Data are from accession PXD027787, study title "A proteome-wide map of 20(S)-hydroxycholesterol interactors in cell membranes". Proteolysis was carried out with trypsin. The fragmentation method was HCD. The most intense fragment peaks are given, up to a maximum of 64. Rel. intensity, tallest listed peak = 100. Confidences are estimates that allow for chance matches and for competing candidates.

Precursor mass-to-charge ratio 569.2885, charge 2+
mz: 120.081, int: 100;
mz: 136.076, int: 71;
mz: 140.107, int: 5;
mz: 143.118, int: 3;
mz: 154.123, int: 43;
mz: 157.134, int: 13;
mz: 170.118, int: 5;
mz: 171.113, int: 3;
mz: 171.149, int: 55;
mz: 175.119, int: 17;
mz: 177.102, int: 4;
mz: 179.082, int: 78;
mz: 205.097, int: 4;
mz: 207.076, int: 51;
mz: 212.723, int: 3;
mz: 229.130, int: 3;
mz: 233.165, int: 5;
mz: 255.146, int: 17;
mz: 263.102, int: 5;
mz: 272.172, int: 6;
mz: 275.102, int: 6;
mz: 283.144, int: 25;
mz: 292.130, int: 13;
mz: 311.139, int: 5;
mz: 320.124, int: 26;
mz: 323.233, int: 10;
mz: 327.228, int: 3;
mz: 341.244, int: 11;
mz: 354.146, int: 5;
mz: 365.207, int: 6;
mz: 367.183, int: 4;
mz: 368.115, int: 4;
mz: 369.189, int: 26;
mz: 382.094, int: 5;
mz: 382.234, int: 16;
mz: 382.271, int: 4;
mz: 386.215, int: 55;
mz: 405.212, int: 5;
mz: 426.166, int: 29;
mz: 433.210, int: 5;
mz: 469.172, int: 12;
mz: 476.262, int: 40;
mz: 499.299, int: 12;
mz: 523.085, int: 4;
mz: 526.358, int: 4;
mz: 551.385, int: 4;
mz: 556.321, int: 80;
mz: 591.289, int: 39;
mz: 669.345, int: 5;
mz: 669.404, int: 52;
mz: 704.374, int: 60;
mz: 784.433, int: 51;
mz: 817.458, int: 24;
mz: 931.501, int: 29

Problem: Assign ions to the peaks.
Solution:
| m/z | ion |
|---|---|
| 175.119 | y1+ +R |
| 386.215 | y3+ +PN |
| 499.299 | y4+ +L |
| 556.321 | y5+ +G |
| 669.404 | y6+ +L |
| 784.433 | y7+ +D |
| 931.501 | y8+ +F |
| 207.076 | b1+ +[+43.0058]-Y |
| 354.146 | b2+ +F |
| 469.172 | b3+ +D |
| 369.189 | y3-NH3+ |
| 179.082 | a1+ |
| 143.118 | int(LG-CO) |
| 171.113 | int(LG) |
| 263.102 | int(FD) |
| 433.210 | int(FDLG) |
| 120.081 | imm F |
| 136.076 | imm Y |

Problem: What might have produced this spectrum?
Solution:
- [+43.0058]-YFDLGLPNR (fairly confident, 85%)

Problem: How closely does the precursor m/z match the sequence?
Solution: Calculated m/z 569.2880 implies an error of +0.9 ppm.

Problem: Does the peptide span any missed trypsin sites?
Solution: Zero missed sites.

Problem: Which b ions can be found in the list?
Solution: b1, b2 and b3.